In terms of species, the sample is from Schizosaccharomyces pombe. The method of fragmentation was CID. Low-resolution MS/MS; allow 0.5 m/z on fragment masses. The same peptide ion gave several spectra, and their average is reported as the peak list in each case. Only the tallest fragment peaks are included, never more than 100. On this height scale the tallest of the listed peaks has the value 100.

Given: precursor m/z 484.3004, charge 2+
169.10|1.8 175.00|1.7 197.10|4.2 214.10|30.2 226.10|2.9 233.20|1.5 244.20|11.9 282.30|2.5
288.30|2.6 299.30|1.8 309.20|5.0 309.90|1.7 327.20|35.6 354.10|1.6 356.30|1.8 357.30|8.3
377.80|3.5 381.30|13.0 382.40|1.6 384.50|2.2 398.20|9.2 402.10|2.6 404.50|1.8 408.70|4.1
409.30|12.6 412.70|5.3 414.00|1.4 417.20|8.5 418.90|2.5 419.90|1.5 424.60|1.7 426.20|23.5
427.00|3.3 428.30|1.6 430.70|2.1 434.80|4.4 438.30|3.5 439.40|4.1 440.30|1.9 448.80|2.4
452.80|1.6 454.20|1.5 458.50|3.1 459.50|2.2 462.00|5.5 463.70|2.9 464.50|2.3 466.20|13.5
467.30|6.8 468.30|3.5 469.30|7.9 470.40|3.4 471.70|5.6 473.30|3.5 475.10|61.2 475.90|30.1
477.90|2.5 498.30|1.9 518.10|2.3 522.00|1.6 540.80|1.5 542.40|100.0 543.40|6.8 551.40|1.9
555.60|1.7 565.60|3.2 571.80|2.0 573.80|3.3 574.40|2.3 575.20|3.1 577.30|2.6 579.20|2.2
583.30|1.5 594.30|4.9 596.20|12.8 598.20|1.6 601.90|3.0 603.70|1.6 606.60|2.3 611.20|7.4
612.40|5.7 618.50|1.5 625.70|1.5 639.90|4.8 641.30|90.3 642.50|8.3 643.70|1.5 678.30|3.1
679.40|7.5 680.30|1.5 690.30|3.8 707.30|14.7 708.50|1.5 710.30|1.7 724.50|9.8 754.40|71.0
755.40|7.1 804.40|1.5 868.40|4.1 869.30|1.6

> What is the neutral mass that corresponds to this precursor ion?
966.586 Da, where the mass equals 2 times (m/z − 1.00728).

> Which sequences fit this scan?
VNLVGQLPK, probability 99%

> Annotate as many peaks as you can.
197.10: b2-NH3, 214.10: b2, 226.10: y2-H2O, 244.20: y2, 309.20: b3-H2O, 327.20: b3, 357.30: y3, 398.20: a4, 409.30: b4-NH3, 426.20: b4, 466.20: b5-NH3, 475.10: precursor-H2O 2+, 542.40: y5, 543.40: y5 13C, 594.30: b6-NH3, 611.20: b6, 641.30: y6, 707.30: b7-NH3, 724.50: b7, 754.40: y7, 755.40: y7 13C